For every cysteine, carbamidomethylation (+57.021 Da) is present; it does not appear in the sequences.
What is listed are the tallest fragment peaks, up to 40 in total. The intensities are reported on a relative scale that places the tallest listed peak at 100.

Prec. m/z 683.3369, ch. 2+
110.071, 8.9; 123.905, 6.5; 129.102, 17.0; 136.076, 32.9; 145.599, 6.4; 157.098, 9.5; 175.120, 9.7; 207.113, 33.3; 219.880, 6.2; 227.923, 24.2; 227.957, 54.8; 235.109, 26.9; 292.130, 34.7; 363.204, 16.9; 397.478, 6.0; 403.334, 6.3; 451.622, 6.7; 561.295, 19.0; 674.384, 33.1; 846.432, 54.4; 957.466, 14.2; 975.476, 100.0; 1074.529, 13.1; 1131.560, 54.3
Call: AYGVEGDLSEVAR
Probability: 99%
Not ruled out: none in contention
Molecular formula: C58H92N16O22 | Share of listed intensity explained: 74% | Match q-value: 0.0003 | Protein: Diphosphomevalonate decarboxylase (MVD, A0A0P6JI25) | Residues: 162-174 | Residues the ladder does not order: A1-Y2, G6-D7, S9-A12
Peaks accounted for:
110.071, 8.9 [?]; 123.905, 6.5 [?]; 129.102, 17.0 [int GV-28]; 136.076, 32.9 [Y immonium]; 145.599, 6.4 [?]; 157.098, 9.5 [int GV]; 175.120, 9.7 [y1]; 207.113, 33.3 [a2]; 219.880, 6.2 [?]; 227.923, 24.2 [?]; 227.957, 54.8 [?]; 235.109, 26.9 [b2]; 292.130, 34.7 [b3]; 363.204, 16.9 [?]; 397.478, 6.0 [?]; 403.334, 6.3 [?]; 451.622, 6.7 [?]; 561.295, 19.0 [y5]; 674.384, 33.1 [y6]; 846.432, 54.4 [y8]; 957.466, 14.2 [y9-18]; 975.476, 100.0 [y9]; 1074.529, 13.1 [?]; 1131.560, 54.3 [y11]

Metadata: Organisms in this study: Mus musculus and Heterocephalus glaber. Conditions of this sample: extract: in-gel tryptic digest. Proteins were digested with trypsin. Instrument: Orbitrap Exploris 480 (fragmentation by HCD).